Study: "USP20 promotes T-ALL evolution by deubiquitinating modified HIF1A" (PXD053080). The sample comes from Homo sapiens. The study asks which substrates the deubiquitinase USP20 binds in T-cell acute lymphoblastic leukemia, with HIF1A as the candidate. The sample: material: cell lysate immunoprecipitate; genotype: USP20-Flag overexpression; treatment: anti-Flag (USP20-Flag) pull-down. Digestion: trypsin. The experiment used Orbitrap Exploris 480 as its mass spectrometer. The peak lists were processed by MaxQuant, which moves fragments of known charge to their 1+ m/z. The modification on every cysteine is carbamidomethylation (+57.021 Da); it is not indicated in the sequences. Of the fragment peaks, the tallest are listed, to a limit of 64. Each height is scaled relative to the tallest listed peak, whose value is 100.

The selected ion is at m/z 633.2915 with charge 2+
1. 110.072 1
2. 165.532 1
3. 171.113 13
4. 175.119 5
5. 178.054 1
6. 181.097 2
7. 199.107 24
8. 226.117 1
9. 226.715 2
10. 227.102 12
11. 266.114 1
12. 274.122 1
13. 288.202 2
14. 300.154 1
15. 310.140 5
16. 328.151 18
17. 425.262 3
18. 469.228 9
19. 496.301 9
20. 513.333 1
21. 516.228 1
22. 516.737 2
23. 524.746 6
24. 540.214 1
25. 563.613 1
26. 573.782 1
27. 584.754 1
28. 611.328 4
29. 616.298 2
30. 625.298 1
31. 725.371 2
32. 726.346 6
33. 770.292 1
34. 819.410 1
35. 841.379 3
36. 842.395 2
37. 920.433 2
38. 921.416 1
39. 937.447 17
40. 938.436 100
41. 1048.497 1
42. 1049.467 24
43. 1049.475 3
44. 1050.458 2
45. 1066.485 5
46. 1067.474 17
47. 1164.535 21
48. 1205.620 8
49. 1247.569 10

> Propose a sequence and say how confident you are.
TPEPDN[+0.9840]DAHLR, 98%

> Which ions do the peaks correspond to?
y1+: 175.119
y2+: 288.202
y3+: 425.262
y4+: 496.301
y5+: 611.328
y6+: 726.346
y7+: 841.379
y8+: 938.436
y9+: 1067.474
y10+: 1164.535
b2+: 199.107
b3+: 328.151
b7+: 770.292
y8-H2O+: 920.433
y8-NH3+: 921.416
y9-H2O+: 1049.467
y9-NH3+: 1050.458
b2-H2O+: 181.097
b3-H2O+: 310.140
a2+: 171.113
a3+: 300.154
int. PE: 227.102
immonium H: 110.072

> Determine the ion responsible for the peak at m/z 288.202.
Identity of m/z 288.202: y2+ - the last 2 residues (LR), charge 1+.